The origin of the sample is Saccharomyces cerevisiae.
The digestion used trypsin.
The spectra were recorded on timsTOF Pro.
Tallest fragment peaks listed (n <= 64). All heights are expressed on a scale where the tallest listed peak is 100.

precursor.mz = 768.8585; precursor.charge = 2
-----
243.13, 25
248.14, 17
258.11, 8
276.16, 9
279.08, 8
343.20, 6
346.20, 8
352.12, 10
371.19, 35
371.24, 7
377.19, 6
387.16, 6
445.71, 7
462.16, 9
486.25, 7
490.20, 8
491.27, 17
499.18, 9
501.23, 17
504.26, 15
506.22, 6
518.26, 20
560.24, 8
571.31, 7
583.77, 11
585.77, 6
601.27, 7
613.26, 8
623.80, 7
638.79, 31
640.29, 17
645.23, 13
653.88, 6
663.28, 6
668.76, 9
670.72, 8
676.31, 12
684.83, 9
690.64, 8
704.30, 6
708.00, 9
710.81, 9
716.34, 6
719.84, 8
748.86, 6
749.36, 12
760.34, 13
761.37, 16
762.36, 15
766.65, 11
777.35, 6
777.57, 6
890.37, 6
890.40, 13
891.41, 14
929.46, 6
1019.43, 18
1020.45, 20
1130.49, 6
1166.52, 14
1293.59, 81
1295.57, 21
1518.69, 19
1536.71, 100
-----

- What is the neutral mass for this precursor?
  1535.702 Da [(m/z − 1.00728) × 2].

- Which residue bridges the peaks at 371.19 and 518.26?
  Observed 147.07, residue mass 147.07, matched to phenylalanine (F).

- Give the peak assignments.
  276.16 [y2], 504.26 [y4], 761.37 [y6], 890.40 [y7], 445.71 [y7 2+], 1166.52 [y9], 583.77 [y9 2+], 243.13 [b2], 371.19 [b3], 518.26 [b4], 486.25 [y4-H2O], 638.79 [y10-H2O 2+], 501.23 [b4-NH3], 343.20 [a3], 760.34 [prec-NH3 2+], 1536.71 [prec], 891.41 [y7 iso1]

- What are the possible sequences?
  * LEQFEEEQEVEK - 99%

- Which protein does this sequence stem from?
  DnaJ-like protein 1 (DJP1, P40564), residues 194 to 205.

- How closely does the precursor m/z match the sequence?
  The calculated m/z equals 768.8568; accordingly, the error equals +2.2 ppm.

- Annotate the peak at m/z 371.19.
  It is b3 at m/z 371.19: the first 3 residues (LEQ), charge 1+.

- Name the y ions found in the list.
  y2, y4, y6, y7 and y9.